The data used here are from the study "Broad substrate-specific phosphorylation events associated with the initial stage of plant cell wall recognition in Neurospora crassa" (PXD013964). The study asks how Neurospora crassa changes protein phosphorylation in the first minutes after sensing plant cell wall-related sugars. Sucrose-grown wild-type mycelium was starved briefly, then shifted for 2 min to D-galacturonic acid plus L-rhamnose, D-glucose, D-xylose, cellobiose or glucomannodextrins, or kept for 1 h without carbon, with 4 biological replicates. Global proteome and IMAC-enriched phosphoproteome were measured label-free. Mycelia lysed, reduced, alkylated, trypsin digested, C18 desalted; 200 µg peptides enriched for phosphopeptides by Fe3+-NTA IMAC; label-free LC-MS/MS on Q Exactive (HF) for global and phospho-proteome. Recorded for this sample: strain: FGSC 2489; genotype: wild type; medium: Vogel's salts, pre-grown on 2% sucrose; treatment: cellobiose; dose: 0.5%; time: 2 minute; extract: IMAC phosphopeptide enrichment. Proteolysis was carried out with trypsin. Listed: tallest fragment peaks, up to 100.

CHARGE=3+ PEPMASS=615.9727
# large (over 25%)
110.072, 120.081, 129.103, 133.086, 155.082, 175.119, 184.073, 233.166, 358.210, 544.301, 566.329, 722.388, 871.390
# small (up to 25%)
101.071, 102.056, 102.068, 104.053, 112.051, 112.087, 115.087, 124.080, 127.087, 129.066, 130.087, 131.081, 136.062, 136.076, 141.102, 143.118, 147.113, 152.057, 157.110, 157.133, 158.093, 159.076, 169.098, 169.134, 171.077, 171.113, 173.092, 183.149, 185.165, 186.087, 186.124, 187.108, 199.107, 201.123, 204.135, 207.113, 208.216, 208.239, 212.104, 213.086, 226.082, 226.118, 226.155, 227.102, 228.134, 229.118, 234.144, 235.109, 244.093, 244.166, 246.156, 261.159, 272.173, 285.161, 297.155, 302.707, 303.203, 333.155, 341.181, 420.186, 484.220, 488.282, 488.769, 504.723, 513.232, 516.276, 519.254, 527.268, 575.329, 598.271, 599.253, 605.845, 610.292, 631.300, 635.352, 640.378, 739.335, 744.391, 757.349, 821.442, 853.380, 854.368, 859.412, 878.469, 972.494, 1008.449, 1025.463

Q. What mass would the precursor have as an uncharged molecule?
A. Neutral mass: 1844.896 Da; formula: (m/z − 1.00728) × 3.

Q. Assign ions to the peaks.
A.
immonium Q: 101.071
a1: 102.056
immonium R-NH3: 112.087
immonium F: 120.081
y1-H2O: 129.103
y1-NH3: 130.087
y1: 147.113
y2-H2O: 186.124
y2-NH3: 187.108
y2: 204.135
b2-H2O: 226.082
b2: 244.093
y3: 303.203
internal-FGQ: 333.155
internal-PGVS: 341.181
internal-SFGQ: 420.186
y5: 488.282
b9-NH3 2+: 504.723
b9 2+: 513.232
precursor-NH3 3+: 610.292
y6: 635.352
y7: 722.388
b6-H2O: 739.335
b6: 757.349
y8: 821.442
b7-H2O: 853.380
b7-NH3: 854.368
b7: 871.390
y9: 878.469
b9-NH3: 1008.449
b9: 1025.463

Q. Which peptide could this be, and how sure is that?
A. ENVREENPGVSFGQVGK (0.99)

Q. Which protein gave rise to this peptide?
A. Non-histone chromosomal protein 6 (nhp-1, Q7S045), residues 42 to 58 (not unique: other genes encoding it, 1).

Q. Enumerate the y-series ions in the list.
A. y1, y2, y3, y5, y6, y7, y8 and y9.

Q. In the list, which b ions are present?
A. b2, b6, b7 and b9.

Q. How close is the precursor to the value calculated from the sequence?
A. With a calculated m/z of 615.9745, the error comes to -2.9 ppm.